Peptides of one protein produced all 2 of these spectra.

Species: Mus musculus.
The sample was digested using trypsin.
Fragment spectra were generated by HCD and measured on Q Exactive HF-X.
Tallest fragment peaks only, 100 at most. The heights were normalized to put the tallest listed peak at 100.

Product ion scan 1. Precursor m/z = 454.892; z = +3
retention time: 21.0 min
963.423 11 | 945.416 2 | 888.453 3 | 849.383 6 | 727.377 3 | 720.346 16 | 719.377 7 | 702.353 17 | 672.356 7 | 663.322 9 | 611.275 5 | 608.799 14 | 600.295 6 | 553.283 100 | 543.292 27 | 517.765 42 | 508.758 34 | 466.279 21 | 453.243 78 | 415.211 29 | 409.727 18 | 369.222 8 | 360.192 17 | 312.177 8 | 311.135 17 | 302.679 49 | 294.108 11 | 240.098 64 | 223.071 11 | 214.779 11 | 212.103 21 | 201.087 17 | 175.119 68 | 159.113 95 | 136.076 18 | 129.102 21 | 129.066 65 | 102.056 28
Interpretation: EQAESVDSSRVR [99%]
Fragment annotation:
a1	102.06
y1	175.12
internal-AE	201.09
b2-H2O	240.10
y5++	302.68
b3-H2O	311.14
y6++	360.19
y7++	409.73
y8++	453.24
y9-H2O++	508.76
y9++	517.77
y10++	553.28
y11-NH3++	608.80
y6-NH3	702.35
y6	719.38
y8-NH3	888.45
Probable co-eluting peptide: NSSINEGSTYHR (3+, m/z 455.54): y2 312.18, y5 663.32, y6 720.35, y7 849.38, y8 963.42

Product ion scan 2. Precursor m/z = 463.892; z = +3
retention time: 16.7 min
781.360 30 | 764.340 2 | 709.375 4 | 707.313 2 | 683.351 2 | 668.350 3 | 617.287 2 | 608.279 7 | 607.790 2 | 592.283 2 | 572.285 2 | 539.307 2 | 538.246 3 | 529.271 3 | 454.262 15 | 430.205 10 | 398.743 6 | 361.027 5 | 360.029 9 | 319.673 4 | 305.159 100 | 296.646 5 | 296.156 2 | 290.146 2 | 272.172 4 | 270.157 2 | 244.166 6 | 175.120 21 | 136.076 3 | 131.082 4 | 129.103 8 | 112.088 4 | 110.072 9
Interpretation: SARDVHDYRDR [99%]
Fragment annotation:
Imm-H	110.07
Imm-R-NH3	112.09
a2	131.08
Imm-Y	136.08
y1	175.12
y2	290.15
y4-H2O++	296.16
y4-NH3++	296.65
y4++	305.16
b4	430.21
b5	529.27
y8++	538.25
y4-NH3	592.28
y9-NH3++	607.79
b10++	608.28
y5-NH3	707.31
b7-NH3	764.34
b7	781.36

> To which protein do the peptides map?
Zinc finger CCCH domain-containing protein 13 (Zc3h13, E9Q784).